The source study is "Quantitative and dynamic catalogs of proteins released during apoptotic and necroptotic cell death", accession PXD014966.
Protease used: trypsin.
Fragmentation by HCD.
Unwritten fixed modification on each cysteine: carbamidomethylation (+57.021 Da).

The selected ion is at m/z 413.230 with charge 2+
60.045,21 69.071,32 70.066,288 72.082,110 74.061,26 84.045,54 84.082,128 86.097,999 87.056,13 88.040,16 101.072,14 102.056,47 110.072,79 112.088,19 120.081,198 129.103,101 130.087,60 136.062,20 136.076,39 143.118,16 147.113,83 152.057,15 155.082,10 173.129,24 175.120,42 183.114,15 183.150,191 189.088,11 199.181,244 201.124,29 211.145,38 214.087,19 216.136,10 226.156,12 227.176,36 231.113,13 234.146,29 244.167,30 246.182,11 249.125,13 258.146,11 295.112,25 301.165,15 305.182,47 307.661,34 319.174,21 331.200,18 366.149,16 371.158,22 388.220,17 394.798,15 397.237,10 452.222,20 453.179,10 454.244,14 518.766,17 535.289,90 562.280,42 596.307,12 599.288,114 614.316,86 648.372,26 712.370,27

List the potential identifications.
- IIFM[+15.9949]ASK (99%)

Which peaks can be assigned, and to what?
- 60.045: imm. S
- 84.082: imm. K-NH3
- 86.097: imm. L/I
- 120.081: imm. F
- 129.103: y1-H2O
- 130.087: y1-NH3
- 147.113: y1
- 199.181: a2
- 216.136: y2-H2O
- 227.176: b2
- 234.146: y2
- 295.112: int(FM[+15.9949])
- 305.182: y3
- 366.149: int(FM[+15.9949]A)
- 388.220: y4-CH4SO
- 452.222: y4
- 453.179: int(FM[+15.9949]AS)
- 535.289: y5-CH4SO
- 599.288: y5
- 648.372: y6-CH4SO
- 712.370: y6

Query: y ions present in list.
y1, y2, y3, y4, y5 and y6.

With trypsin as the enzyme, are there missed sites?
The peptide contains none.

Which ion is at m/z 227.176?
You are looking at b2 at m/z 227.176, which corresponds to the first 2 residues (II), charge 1+.